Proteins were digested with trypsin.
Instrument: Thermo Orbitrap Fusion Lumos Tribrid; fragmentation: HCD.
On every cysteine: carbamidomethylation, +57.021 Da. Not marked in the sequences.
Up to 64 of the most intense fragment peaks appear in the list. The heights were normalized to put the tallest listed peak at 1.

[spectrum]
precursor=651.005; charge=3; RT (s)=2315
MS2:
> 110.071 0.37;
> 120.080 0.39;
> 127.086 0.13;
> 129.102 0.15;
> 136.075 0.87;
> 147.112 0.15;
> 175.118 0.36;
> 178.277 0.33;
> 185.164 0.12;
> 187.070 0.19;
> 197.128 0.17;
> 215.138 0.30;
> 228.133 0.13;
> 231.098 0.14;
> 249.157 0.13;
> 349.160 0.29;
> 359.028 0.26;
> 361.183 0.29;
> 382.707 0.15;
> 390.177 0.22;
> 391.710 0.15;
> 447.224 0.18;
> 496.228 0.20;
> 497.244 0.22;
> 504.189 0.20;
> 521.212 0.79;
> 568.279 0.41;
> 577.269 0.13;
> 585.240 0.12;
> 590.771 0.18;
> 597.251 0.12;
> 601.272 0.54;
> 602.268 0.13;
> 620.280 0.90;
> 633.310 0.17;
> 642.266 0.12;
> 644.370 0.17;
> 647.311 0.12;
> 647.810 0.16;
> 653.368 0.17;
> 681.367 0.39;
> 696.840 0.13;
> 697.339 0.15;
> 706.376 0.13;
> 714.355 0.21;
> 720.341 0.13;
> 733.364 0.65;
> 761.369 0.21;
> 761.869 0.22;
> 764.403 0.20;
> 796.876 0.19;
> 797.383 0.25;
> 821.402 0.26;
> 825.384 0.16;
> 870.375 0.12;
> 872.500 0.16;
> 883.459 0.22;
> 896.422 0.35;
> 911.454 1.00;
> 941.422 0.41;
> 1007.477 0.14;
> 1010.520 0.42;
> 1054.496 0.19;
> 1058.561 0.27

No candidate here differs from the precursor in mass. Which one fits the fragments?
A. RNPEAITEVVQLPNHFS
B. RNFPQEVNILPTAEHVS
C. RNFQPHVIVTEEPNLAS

Answer: A

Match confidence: 99%
Peak labels: {"390.177": "y3", "601.272": "y5", "714.355": "y6", "497.244": "b4", "568.279": "b5", "681.367": "b6", "391.710": "b7^2+", "911.454": "b8", "1010.520": "b9", "825.384": "y7-17", "764.403": "b7-18", "382.707": "b7-18^2+", "447.224": "b8-18^2+", "653.368": "a6", "883.459": "a8", "349.160": "PNH internal", "496.228": "PNHF internal", "110.071": "imm(H)", "120.080": "imm(F)"}